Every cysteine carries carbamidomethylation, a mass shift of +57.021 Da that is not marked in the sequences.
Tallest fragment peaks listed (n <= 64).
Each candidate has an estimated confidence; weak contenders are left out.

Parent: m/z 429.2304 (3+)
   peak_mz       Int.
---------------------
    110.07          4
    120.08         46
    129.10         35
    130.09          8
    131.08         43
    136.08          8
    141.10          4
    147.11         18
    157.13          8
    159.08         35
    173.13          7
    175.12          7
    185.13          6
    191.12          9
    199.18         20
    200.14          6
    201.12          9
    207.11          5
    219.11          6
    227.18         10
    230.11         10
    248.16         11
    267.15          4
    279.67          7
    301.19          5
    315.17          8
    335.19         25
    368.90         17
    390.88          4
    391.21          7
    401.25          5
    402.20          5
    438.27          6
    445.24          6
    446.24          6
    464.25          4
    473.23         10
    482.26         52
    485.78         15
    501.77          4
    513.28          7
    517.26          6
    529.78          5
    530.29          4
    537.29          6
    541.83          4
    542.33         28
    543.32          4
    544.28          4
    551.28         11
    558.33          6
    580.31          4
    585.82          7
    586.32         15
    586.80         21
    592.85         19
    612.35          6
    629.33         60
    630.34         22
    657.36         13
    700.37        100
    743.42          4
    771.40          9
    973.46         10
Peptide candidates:
* LAKDSAAFFSTK, probability 0.99
Modifications: none; Precursor mass error: -1.6 ppm; Explained intensity: 65%; Bond coverage: 10 of 11; Order not shown by the fragments: D4-S5
What each peak is: 147.11 y1, 248.16 y2, 335.19 y3, 482.26 y4, 629.33 y5, 315.17 y5 2+, 700.37 y6, 771.40 y7, 973.46 y9, 551.28 y10 2+, 586.80 y11 2+, 185.13 b2, 586.32 b6, 657.36 b7, 129.10 y1-H2O, 130.09 y1-NH3, 464.25 y4-H2O, 157.13 a2, 131.08 internal-SA-CO, 159.08 internal-SA, 191.12 internal-AF-CO, 200.14 internal-AK, 219.11 internal-AF, 230.11 internal-SAA, 402.20 internal-AKDS, 120.08 F immonium

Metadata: The sample: run type: standard. Spectra were acquired by HCD fragmentation. Origin: chemical peptide synthesis.